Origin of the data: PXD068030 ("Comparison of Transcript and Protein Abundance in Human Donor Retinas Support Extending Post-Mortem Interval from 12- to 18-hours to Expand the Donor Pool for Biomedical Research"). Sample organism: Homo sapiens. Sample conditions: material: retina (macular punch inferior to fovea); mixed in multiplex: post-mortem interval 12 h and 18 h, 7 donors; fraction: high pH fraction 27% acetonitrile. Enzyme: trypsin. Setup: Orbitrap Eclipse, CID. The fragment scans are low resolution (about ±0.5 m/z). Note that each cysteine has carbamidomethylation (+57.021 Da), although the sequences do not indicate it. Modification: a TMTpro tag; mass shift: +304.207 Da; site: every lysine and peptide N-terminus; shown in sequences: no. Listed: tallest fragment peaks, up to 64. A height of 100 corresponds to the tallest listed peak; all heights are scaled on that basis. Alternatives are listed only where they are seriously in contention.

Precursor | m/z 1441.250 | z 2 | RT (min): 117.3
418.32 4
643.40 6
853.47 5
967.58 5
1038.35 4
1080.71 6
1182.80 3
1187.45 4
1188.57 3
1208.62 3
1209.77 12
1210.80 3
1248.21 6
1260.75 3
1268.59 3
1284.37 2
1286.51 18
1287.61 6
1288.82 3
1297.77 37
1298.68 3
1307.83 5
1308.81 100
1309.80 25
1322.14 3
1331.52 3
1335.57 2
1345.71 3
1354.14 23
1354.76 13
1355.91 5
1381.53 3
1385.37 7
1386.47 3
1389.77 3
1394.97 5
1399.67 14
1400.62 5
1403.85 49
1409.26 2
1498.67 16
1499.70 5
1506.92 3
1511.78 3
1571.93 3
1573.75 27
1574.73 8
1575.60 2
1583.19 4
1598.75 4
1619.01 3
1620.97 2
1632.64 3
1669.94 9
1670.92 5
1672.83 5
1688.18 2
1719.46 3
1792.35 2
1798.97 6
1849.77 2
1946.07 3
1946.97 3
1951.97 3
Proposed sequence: LGPAPLNLEVPTYEFTSDDMVIVG, high
Modified residues: only the fixed ones; Formula: C125[13C]7H206N26[15N]2O41S; Theoretical neutral mass: 2880.4792 Da; Explained intensity: 43%; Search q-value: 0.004; From protein: Cytochrome b-c1 complex subunit Rieske, mitochondrial (UQCRFS1, P47985); Protein's organism: Homo sapiens; Order taken from the database: G2-A4, P5-L6, P11-T12, T16-G24
Annotated peaks:
mz,ion
1308.81,b10
1573.75,y14
1309.80,b10 13C
1209.77,b9
1669.94,b13
1574.73,y14 13C
643.40,b4
1798.97,b14
1080.71,b8
853.47,b6
1670.92,b13 13C
967.58,b7
1672.83,y15
418.32,b1
1210.80,b9 13C
1506.92,b12
1946.07,b15
1946.97,b15 13C